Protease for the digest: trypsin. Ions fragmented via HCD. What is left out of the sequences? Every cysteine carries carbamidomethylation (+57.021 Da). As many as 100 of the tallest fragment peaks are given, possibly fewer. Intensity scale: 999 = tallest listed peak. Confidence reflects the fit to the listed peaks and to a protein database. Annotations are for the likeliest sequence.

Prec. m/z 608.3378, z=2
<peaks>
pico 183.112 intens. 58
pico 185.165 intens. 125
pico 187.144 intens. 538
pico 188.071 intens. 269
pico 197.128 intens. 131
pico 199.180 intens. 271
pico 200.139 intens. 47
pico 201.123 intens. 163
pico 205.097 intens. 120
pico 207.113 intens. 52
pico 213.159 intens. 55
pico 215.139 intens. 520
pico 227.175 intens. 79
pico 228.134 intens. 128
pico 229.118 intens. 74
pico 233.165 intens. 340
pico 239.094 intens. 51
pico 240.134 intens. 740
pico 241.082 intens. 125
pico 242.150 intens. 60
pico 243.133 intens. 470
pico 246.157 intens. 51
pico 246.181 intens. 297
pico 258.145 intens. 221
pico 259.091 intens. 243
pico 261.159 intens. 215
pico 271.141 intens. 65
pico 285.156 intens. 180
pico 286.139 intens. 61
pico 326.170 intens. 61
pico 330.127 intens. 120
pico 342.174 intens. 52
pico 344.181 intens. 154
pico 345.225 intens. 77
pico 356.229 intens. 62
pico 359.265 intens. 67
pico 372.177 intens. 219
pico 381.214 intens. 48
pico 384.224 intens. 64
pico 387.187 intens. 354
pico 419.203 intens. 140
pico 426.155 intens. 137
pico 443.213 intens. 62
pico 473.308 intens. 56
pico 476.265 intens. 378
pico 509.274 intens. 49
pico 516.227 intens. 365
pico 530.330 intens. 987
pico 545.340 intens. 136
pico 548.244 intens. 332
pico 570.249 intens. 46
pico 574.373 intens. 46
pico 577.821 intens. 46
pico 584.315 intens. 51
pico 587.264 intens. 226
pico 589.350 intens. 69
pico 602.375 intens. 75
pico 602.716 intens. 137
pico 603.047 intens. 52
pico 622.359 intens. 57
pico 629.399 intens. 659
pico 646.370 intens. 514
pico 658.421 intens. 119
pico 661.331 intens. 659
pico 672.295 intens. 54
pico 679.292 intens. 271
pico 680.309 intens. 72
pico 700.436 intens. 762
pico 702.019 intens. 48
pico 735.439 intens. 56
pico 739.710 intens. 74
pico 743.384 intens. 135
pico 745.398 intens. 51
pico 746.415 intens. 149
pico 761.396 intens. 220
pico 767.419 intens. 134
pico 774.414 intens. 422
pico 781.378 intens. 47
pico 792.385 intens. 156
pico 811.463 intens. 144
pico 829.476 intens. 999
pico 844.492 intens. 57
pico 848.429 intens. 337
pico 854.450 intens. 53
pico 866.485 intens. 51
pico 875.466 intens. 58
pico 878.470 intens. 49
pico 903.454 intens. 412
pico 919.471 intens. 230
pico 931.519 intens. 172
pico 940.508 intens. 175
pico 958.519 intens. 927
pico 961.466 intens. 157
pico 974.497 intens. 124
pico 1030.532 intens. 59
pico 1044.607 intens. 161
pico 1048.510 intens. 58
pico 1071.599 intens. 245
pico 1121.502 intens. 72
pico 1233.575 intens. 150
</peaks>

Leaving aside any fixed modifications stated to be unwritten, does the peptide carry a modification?
Yes, the peptide has carbamylation on the N-terminus.

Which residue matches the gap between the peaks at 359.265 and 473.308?
gap=114.043; residue=asparagine (N); residue mass=114.043

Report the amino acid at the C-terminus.
Lysine (K)

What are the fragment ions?
- y2, 246.181
- y3, 359.265
- y4, 473.308
- y5, 530.330
- y6, 629.399
- y7, 700.436
- y8, 829.476
- y9, 958.519
- y10, 1071.599
- b2, 258.145
- b3, 387.187
- b4, 516.227
- b5, 587.264
- y8-H2O, 811.463
- y9-H2O, 940.508
- b2-H2O, 240.134
- int AVG, 228.134
- int VGN, 271.141
- int GNI, 285.156
- int EEA, 330.127
- int LEE, 372.177
- int VGNI, 384.224
- int LEEA, 443.213

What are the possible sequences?
[Carbamyl]-TLEEAVGNIVK - 0.99

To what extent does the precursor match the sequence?
From the calculated m/z, 608.3326, an error of +8.5 ppm follows.

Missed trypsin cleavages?
No.